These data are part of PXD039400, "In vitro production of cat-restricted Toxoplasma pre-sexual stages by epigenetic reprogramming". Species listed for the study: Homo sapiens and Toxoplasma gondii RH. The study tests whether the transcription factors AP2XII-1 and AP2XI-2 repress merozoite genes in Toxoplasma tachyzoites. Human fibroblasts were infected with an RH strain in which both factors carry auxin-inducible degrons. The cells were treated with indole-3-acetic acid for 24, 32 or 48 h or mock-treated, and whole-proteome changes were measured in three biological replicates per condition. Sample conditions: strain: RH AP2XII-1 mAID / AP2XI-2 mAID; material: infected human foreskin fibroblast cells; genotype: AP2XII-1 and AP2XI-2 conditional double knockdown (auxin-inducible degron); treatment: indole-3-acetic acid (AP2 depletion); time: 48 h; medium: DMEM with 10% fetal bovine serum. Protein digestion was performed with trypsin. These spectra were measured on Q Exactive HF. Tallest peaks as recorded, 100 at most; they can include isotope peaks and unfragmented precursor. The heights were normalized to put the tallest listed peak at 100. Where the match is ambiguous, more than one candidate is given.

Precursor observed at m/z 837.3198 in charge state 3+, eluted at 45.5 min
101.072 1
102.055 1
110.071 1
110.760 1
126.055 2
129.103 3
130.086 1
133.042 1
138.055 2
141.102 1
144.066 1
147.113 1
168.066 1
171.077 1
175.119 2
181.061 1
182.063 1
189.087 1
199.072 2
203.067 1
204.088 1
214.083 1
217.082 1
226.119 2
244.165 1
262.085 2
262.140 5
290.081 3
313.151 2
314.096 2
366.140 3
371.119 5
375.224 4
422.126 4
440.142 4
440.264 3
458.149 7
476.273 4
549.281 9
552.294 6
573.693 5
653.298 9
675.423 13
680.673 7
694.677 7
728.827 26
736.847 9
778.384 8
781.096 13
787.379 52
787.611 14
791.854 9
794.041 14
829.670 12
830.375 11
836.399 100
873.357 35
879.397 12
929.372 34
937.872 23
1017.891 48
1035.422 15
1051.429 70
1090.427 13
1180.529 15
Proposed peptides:
1. ESDGSC[+57.0215]EC[+57.0215]EGGYKGDNC[+57.0215]ETIDK (99%)
Mods: carbamidomethylation on C6, carbamidomethylation on C8 and carbamidomethylation on C17 | Calculated monoisotopic mass: 2508.9315 Da | Mass error: +2.4 ppm | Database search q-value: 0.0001 | Organism: Toxoplasma gondii | Measured neutral mass: 2508.938 Da
Fragment annotation: 1051.429 -> y9, 1017.891 -> y17^2, 873.357 -> y15^2, 929.372 -> y16-NH3^2, 728.827 -> y13^2, 937.872 -> y16^2, 879.397 -> y7, 458.149 -> b5-H2O, 262.140 -> y2, 371.119 -> b4-H2O, 375.224 -> y3, 476.273 -> y4, 129.103 -> y1-H2O, 290.081 -> int(C[+57.0215]E), 314.096 -> b3-H2O, 199.072 -> b2-H2O, 262.085 -> int(C[+57.0215]E-CO), 147.113 -> y1, 203.067 -> int(SD), 217.082 -> b2, 189.087 -> a2, 130.086 -> y1-NH3, 102.055 -> a1, 133.042 -> imm. C(cam)